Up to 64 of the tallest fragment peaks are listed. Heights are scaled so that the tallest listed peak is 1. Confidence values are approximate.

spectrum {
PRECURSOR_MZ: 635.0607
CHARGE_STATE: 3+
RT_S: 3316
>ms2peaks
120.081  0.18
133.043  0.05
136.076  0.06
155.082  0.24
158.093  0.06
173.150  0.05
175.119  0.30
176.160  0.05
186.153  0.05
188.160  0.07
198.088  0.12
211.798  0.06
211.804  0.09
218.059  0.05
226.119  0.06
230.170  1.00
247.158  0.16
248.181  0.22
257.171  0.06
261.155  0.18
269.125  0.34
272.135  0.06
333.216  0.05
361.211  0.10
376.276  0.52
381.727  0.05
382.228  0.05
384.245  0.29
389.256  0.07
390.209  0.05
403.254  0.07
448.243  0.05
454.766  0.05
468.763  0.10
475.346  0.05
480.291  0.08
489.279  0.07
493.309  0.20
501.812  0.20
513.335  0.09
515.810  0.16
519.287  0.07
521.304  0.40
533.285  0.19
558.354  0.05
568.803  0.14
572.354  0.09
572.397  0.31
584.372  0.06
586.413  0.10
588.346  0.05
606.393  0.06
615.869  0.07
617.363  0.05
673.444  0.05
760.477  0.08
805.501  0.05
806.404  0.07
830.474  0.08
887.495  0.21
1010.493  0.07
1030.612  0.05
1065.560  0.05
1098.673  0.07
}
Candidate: (tmt)-MSK(tmt)PGAISTPVK(tmt)
Confidence in the match: 0.99
Alternatives: none found
Modifications: a TMT 6/10/11-plex tag on the N-terminus, a TMT 6/10/11-plex tag on K3 and a TMT 6/10/11-plex tag on K12 | Formula: C77[13C]12H154N17[15N]3O22S | Calculated monoisotopic mass: 1902.1581 Da | Bond coverage: 10 of 11 | Source protein: Tight junction protein 1 (Tjp1, P39447) | Position in protein: 346-357 | Organism: Mus musculus | Order not shown by the fragments: P4-G5
Explained peaks: 376.276 is y1, 475.346 is y2, 572.397 is y3, 673.444 is y4, 760.477 is y5, 1098.673 is y9, 361.211 is b1, 448.243 is b2, 805.501 is b3, 403.254 is b3++, 480.291 is b5++, 1030.612 is b6, 515.810 is b6++, 572.354 is b7++, 615.869 is b8++, 333.216 is a1, 226.119 is int PGA, 230.170 is tag ion
Likely co-fragmented peptide: (tmt)-PGHLQEGFGC(cam)VVTNR (3+, m/z 634.00): 175.119 is y1, 384.245 is b2, 390.209 is y3, 489.279 is y4, 521.304 is b3, 588.346 is y5

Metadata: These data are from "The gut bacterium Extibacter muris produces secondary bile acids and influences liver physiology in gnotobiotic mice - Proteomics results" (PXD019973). The sample was prepared from Mus musculus. Experimental condition: material: liver. The proteins underwent trypsin digestion. The measurements were made on Q Exactive HF.